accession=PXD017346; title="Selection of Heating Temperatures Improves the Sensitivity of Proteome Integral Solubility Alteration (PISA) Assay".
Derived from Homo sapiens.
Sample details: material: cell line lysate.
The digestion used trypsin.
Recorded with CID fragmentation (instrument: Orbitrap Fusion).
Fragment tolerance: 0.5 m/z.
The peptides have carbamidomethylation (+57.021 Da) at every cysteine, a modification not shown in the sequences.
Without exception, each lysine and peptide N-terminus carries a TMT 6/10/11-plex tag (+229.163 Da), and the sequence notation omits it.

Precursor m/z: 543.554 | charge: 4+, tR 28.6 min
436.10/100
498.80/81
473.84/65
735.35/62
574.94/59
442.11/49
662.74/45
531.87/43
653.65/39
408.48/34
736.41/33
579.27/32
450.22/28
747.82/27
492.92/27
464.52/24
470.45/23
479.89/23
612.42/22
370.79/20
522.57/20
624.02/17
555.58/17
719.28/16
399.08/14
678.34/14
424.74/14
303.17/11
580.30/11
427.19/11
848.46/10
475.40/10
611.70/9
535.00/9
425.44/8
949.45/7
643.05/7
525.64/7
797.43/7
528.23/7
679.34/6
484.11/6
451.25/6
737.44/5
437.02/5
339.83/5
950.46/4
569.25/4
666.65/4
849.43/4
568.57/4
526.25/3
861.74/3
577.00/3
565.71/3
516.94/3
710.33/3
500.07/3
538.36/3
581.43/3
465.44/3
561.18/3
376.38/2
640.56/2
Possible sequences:
- RFQPVHDLTIGVEFGAR 0.99
PTMs: only the fixed ones
Bond coverage: 8 of 16
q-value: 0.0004
Order not fixed by the main ion series: R1-D7, G15-R17
Assignments:
* 303.17 = y3
* 408.48 = b8+++
* 424.74 = y8++
* 442.11 = b9+++
* 450.22 = y4
* 451.25 = y4 isotope
* 475.40 = y9++
* 479.89 = b10+++
* 498.80 = b11+++
* 531.87 = y10++ or b12+++
* 555.58 = b7++
* 561.18 = y5-H2O
* 574.94 = b13+++
* 579.27 = y5
* 580.30 = y5 isotope
* 611.70 = b8++
* 624.02 = b14+++
* 662.74 = b9++
* 678.34 = y6
* 679.34 = y6 isotope
* 719.28 = b10++
* 735.35 = y7
* 736.41 = y7 isotope
* 848.46 = y8
* 849.43 = y8 isotope
* 949.45 = y9
* 950.46 = y9 isotope